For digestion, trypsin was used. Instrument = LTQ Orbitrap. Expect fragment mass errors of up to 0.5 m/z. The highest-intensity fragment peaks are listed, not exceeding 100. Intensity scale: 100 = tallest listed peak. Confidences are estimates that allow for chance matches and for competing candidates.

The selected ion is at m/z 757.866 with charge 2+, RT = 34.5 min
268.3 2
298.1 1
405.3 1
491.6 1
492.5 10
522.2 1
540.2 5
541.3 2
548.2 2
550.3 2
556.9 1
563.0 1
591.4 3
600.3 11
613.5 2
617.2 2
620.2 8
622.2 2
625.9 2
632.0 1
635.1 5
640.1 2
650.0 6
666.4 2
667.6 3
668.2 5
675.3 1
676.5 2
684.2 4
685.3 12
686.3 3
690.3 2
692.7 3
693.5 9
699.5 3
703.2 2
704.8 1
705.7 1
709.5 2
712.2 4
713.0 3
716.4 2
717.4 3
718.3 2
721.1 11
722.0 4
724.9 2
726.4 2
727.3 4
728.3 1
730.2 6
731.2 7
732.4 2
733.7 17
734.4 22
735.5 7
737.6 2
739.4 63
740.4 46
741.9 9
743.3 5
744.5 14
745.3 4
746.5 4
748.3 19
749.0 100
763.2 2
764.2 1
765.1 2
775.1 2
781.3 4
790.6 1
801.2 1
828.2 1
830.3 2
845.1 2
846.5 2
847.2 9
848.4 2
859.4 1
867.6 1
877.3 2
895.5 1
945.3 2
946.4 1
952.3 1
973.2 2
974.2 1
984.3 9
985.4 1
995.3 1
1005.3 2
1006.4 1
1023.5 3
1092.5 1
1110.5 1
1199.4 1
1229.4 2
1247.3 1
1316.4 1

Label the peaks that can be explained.
620.2 = y6, 734.4 = y7 +N, 847.2 = y8 +I, 984.3 = y9 +H, 600.3 = y11++ +SQ, 693.5 = y12++ +W, 668.2 = b5, 781.3 = b6 +I, 1023.5 = b9 +NGA, 716.4 = y7-H2O, 717.4 = y7-NH3, 877.3 = b7-H2O, 492.5 = y4 or y9++, 749.0 = precursor-H2O++, 735.5 = y7 M+1, 848.4 = y8 M+1, 985.4 = y9 M+1

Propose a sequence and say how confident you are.
EWSQHINGASHSR[Label:13C(6)], probability 0.99

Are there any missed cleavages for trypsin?
The peptide contains none.

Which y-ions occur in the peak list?
y6, y7, y8, y9, y11 and y12.